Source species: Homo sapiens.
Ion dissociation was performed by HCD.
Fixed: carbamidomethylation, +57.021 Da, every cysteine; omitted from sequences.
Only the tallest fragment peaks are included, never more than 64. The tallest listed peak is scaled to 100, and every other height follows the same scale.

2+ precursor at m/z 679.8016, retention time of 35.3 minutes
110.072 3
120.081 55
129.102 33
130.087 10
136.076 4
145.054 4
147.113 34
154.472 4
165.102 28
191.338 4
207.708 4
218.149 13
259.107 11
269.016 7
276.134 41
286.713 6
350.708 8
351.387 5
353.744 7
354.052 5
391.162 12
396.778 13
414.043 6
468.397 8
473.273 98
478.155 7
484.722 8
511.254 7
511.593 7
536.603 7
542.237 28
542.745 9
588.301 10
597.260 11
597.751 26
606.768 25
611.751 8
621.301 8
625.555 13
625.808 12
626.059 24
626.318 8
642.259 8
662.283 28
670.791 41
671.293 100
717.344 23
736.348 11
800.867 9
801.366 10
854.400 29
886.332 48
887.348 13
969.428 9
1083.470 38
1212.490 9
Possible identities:
  FQDNHEDGPTAK, probability 99%
Elemental formula: C57H83N17O22
Precursor mass error: -0.9 ppm
Share of listed intensity explained: 68%
Protein match: X-ray repair cross-complementing protein 5 (XRCC5, P13010)
Observed mass: 1357.589 Da
Order taken from the database: F1-Q2, G8-T10
Fragment ions: prec-NH3++ at 671.293 | y5 at 473.273 | immonium F at 120.081 | b7 at 886.332 | b2 at 276.134 | prec-H2O++ at 670.791 | y10 at 1083.470 | y1 at 147.113 | y1-H2O at 129.102 | y8 at 854.400 | y10++ at 542.237 | b11-H2O++ at 597.751 | y7 at 717.344 | y2 at 218.149 | b3 at 391.162 | b2-NH3 at 259.107 | y11-H2O++ at 597.260 | y1-NH3 at 130.087 | y6 at 588.301 | b11 at 1212.490 | y9++ at 484.722 | b5 at 642.259 | immonium H at 110.072